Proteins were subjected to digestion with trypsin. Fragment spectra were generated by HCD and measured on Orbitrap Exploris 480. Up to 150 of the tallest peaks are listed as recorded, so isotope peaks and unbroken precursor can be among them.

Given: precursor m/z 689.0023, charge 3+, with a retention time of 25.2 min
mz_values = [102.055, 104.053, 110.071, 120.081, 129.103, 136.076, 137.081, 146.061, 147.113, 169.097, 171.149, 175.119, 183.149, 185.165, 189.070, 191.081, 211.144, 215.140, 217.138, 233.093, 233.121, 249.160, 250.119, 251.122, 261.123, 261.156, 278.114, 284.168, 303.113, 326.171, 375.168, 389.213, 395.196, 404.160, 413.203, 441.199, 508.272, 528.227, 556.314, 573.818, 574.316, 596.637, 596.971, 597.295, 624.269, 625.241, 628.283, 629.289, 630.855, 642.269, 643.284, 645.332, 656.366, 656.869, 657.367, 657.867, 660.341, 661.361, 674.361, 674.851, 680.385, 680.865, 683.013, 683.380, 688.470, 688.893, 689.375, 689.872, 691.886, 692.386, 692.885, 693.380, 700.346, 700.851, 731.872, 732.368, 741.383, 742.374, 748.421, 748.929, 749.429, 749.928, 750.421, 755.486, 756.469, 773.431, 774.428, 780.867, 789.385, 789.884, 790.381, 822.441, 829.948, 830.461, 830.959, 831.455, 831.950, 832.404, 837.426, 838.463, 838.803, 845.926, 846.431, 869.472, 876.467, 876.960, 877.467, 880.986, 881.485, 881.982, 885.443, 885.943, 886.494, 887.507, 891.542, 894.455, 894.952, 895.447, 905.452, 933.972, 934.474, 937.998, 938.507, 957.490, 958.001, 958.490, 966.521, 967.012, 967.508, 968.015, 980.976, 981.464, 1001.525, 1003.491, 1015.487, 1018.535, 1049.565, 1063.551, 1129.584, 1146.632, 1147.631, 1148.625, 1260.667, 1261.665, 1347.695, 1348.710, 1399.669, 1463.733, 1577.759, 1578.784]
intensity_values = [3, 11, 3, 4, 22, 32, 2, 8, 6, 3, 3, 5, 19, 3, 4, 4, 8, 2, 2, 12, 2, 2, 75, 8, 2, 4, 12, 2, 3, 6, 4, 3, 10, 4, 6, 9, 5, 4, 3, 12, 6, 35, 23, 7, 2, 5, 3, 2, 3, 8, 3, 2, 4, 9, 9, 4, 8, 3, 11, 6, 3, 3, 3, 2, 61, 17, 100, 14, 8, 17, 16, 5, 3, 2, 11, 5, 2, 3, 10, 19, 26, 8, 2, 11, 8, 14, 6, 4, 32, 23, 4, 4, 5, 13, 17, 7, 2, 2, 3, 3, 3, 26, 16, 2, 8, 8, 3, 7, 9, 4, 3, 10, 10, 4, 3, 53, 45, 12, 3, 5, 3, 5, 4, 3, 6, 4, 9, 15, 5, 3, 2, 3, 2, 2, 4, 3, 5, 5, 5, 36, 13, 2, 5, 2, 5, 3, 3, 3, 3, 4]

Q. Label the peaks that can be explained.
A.
147.113 y1 +K
261.156 y2 +N
389.213 y3 +Q
660.341 y5 +RD
773.431 y6 +I
886.494 y7 +I
1049.565 y8 +Y
1146.632 y9 +P
573.818 y9²⁺
1260.667 y10 +N
1347.695 y11 +S
674.361 y11²⁺
731.872 y12²⁺ +D
1577.759 y13 +D
789.385 y13²⁺
845.926 y14²⁺ +L
894.455 y15²⁺ +P
596.637 y15³⁺
278.114 b2 +NY
375.168 b3 +P
129.103 y1-H2O
869.472 y7-NH3
1129.584 y9-NH3
780.867 y13-NH3²⁺
837.426 y14-NH3²⁺
885.443 y15-H2O²⁺
885.943 y15-NH3²⁺
250.119 a2
683.013 prec-H2O³⁺
183.149 PL-CO internal
211.144 PL internal
261.123 YP internal
326.171 PLD internal
441.199 PLDD internal
528.227 PLDDS internal
642.269 PLDDSN internal
136.076 imm(Y)
137.081 imm(Y) 13C
251.122 a2 13C
574.316 y9²⁺ 13C
596.971 y15³⁺ 13C
732.368 y12²⁺ 13C
774.428 y6 13C
789.884 y13²⁺ 13C
790.381 y13²⁺ 13C2
846.431 y14²⁺ 13C
894.952 y15²⁺ 13C
895.447 y15²⁺ 13C2
1147.631 y9 13C
1148.625 y9 13C2
1261.665 y10 13C
1348.710 y11 13C

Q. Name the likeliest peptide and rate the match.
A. NYPLDDSNPYIIRDQNK
Confidence: 90%